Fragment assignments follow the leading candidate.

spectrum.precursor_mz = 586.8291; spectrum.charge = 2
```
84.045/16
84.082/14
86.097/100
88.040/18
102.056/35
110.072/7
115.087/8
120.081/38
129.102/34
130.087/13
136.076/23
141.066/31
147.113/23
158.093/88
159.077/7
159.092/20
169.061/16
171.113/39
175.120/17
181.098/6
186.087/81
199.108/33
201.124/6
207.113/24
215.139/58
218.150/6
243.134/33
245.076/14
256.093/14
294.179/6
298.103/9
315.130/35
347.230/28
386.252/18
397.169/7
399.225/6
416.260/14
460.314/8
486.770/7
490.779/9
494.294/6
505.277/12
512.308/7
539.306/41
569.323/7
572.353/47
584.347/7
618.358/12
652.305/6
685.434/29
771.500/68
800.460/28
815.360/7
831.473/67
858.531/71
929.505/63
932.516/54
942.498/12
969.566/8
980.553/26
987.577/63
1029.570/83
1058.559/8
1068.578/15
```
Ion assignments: 147.11 = y1 | 347.23 = y3 | 460.31 = y4 | 771.50 = y7 | 386.25 = y7++ | 858.53 = y8 | 987.58 = y9 | 494.29 = y9++ | 186.09 = b2 | 315.13 = b3 | 129.10 = y1-H2O | 130.09 = y1-NH3 | 969.57 = y9-H2O | 169.06 = b2-NH3 | 298.10 = b3-NH3 | 158.09 = a2 | 399.23 = int. SPTL | 512.31 = int. PTLLS | 84.05 = immonium E-H2O | 84.08 = immonium K-NH3 | 86.10 = immonium L/I | 102.06 = immonium E
Candidate: NAESPTLLSLK, confident, 99%
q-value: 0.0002
Protein match: Coatomer subunit alpha (SMACR_03535, A0A8S8ZZB5)
Residues: 360-370
Organism: Sordaria macrospora

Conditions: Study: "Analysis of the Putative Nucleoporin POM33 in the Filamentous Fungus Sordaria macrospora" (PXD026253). Sample organism: Sordaria macrospora. Sample conditions: material: mycelium; medium: biomalt maize medium (BMM), liquid; time: 3 days growth; extract: anti-TagRFP-T pulldown, in-gel tryptic digest. Digestion was done with trypsin. Spectra from Q Exactive HF. Charge deconvolution was applied to those fragments whose charge was readable.